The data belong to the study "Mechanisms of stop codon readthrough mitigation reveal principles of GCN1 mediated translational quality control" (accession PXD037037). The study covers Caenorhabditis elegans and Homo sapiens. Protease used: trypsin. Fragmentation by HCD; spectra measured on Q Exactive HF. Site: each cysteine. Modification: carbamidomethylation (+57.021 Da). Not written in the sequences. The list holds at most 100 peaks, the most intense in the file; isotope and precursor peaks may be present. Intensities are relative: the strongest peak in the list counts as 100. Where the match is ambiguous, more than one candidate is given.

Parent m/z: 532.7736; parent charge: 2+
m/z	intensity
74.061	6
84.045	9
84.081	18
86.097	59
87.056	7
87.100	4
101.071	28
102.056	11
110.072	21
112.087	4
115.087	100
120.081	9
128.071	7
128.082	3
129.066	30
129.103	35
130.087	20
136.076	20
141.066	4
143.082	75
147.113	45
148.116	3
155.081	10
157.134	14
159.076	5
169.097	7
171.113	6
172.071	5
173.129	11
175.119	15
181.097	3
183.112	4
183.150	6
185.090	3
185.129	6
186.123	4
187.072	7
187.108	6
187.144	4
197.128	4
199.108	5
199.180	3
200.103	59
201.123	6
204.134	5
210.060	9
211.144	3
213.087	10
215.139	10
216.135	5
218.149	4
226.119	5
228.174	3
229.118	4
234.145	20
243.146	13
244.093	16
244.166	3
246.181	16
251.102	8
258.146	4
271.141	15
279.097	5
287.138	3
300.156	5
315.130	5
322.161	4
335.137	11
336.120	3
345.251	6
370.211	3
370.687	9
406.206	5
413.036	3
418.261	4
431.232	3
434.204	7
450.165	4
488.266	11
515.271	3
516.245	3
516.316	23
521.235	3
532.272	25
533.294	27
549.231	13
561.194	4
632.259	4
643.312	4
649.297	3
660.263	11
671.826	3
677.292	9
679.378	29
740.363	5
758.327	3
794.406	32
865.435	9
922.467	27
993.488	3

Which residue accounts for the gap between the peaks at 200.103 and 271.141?
The spacing of 71.038 matches alanine (A), whose residue mass is 71.037.

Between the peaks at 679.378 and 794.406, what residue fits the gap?
The difference is 115.028, which corresponds to aspartate (D), residue mass 115.027.

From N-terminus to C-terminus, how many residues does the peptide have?
11 residues in total.

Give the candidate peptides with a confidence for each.
AAGADYGNVVK
Confidence: near certain

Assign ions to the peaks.
84.081 [imm. K-17], 87.056 [imm. N], 101.071 [int AG-28], 115.087 [a2], 129.066 [int AG], 129.103 [y1-18], 130.087 [y1-17], 136.076 [imm. Y], 143.082 [b2], 147.113 [y1], 148.116 [y1 isotope], 159.076 [int AD-28], 172.071 [int GN], 187.072 [int AD], 200.103 [b3], 243.146 [a4], 244.093 [int GAD], 246.181 [y2], 251.102 [int DY-28], 271.141 [b4], 279.097 [int DY], 315.130 [int AGAD], 335.137 [int YGN], 336.120 [int DYG], 345.251 [y3], 370.211 [int GNVV], 434.204 [int YGNV], 450.165 [int DYGN], 516.316 [y5], 521.235 [a6], 549.231 [b6], 679.378 [y6], 794.406 [y7], 865.435 [y8], 922.467 [y9]

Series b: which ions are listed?
b2, b3, b4 and b6.

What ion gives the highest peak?
At m/z 115.087 the ion is a2, which denotes the first 2 residues (AA), charge 1+, minus CO.